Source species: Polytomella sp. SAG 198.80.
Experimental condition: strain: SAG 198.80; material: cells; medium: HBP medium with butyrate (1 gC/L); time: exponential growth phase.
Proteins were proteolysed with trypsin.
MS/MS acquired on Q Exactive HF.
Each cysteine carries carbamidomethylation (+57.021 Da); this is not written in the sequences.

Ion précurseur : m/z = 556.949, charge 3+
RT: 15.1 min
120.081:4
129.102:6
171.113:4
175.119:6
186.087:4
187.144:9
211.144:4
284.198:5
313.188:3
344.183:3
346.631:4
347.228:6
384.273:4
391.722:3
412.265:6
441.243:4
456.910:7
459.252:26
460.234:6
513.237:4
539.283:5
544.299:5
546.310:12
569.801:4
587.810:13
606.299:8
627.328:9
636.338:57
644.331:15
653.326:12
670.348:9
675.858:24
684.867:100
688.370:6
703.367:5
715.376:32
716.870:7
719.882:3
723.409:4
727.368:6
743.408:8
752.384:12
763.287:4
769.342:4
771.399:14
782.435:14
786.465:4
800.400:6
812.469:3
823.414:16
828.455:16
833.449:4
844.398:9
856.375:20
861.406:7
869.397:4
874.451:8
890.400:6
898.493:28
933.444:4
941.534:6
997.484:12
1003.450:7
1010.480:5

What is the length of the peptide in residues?
16 residues in total.

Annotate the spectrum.
ion	m/z
y(1)	175.119
b(2)	186.087
y(13)+++	456.910
y(10)++	544.299
y(5)	546.310
y(11)++	587.810
y(12)-H2O++	627.328
y(12)++	636.338
y(13)-H2O++	675.858
y(13)++	684.867
y(8)-NH3	844.398

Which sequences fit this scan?
NADPPSLIAEDGTGRR (0.99)
Likely also present: RVGVEETPEV/2 at m/z 557.79, with y(3) 344.183, b(4) 412.265, b(6) 670.348, b(7) 771.399